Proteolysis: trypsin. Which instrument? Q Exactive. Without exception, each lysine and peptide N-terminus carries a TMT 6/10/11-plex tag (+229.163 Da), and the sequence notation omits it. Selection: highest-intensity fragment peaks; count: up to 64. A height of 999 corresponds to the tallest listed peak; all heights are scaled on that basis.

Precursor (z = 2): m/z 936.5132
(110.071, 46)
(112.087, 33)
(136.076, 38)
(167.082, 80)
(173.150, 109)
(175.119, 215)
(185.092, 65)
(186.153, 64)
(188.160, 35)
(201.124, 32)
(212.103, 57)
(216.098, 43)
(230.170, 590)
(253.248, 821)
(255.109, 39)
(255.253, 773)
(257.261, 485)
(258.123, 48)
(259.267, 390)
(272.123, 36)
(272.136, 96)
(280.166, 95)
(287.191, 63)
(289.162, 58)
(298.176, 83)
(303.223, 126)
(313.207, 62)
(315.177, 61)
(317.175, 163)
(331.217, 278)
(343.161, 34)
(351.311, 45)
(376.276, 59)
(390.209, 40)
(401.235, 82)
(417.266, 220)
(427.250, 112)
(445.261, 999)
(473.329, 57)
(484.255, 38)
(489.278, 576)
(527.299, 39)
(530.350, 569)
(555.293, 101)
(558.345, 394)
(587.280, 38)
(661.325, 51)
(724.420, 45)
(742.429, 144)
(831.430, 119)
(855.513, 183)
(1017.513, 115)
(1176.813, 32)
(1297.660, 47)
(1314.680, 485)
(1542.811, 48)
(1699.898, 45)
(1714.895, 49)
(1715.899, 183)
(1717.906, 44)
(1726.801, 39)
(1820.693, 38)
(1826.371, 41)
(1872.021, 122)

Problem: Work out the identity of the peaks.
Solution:
175.119 y1
289.162 y2
390.209 y3
489.278 y4
661.325 y6
831.430 y8
1017.513 y9
1314.680 y12
331.217 b1
445.261 b2
558.345 b3
742.429 b5
855.513 b6
272.136 y2-NH3
587.280 y5-NH3
1297.660 y12-NH3
427.250 b2-H2O
724.420 b5-H2O
303.223 a1
417.266 a2
530.350 a3
1872.021 p
167.082 PS-H2O internal
185.092 PS internal
201.124 SI internal
216.098 TN internal
258.123 WA internal
272.123 VGD internal
280.166 IPS-H2O internal
298.176 IPS internal
343.161 AVGD internal
484.255 PSIW internal
555.293 PSIWA internal
112.087 imm(R-NH3)
230.170 tag ion

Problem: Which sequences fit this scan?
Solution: TNIPSIWAVGDVTNR
P(correct): 99%

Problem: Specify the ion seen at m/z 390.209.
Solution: m/z 390.209 is y3: the last 3 residues (TNR), charge 1+.

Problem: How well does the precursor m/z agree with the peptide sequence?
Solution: The calculated m/z equals 936.5125; accordingly, the error equals +0.8 ppm.